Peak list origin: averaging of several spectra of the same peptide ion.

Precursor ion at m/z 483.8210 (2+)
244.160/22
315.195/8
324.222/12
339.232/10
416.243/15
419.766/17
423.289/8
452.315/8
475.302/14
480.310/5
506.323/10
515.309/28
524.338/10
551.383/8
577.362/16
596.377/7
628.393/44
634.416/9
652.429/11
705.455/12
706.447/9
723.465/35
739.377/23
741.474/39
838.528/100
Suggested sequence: KPLIVTAPK
Match confidence: 0.99
Modified residues: none
Monoisotopic mass: 965.6274 Da
Bond coverage: 7 of 8
Peaks accounted for:
244.16 → y2
315.20 → y3
416.24 → y4
515.31 → y5
628.39 → y6
741.47 → y7
838.53 → y8
419.77 → y8++
339.23 → b3
452.32 → b4
551.38 → b5
652.43 → b6
723.47 → b7
634.42 → b6-H2O
705.46 → b7-H2O
475.30 → parent-NH3++
324.22 → internal PLI
423.29 → internal PLIV
524.34 → internal PLIVT
706.45 → b7-H2O isotope

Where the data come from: The sample originates from Zea mays. MS2 fragmentation method: CID.